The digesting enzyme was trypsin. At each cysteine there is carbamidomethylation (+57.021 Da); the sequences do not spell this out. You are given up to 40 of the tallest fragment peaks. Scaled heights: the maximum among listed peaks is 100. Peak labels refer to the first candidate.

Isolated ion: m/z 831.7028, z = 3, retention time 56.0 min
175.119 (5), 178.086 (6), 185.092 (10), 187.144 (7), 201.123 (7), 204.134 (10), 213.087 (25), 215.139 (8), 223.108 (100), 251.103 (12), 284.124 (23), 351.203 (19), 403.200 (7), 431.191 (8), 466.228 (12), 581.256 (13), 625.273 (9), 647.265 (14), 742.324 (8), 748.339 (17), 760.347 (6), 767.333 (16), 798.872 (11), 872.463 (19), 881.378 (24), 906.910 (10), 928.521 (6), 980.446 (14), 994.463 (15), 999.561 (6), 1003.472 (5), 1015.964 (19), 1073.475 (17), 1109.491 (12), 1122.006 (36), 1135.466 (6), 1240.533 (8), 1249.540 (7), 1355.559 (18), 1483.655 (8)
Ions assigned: 204.134 = y2 +GK, 351.203 = y3 +F, 466.228 = y4 +D, 581.256 = y5 +D, 767.333 = y6 +W, 881.378 = y7 +N, 994.463 = y8 +I, 1109.491 = y9 +D, 1240.533 = y10 +M, 1355.559 = y11 +D, 1483.655 = y12 +K, 742.324 = y12²⁺, 798.872 = y13²⁺ +L, 906.910 = y15²⁺ +TD, 980.446 = y16²⁺ +F, 1015.964 = y17²⁺ +A, 1073.475 = y18²⁺ +D, 1122.006 = y19²⁺ +P, 748.339 = y19³⁺, 251.103 = b2 +SY, 223.108 = a2, 185.092 = internal-PD-CO, 213.087 = internal-PD, 284.124 = internal-PDA, 431.191 = internal-PDAF, 647.265 = internal-PDAFTD
Proposed sequence: SYPDAFTDLKDMDINWDDFGK
P(correct): 0.99
PTMs: none | Chemical formula: C112H157N25O38S | Calculated mass: 2492.0842 Da | Intensity explained: 82% | Cleavages seen: 17 of 20 | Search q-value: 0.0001 | Residues whose order the peaks leave open: S1-Y2, T7-D8, G20-K21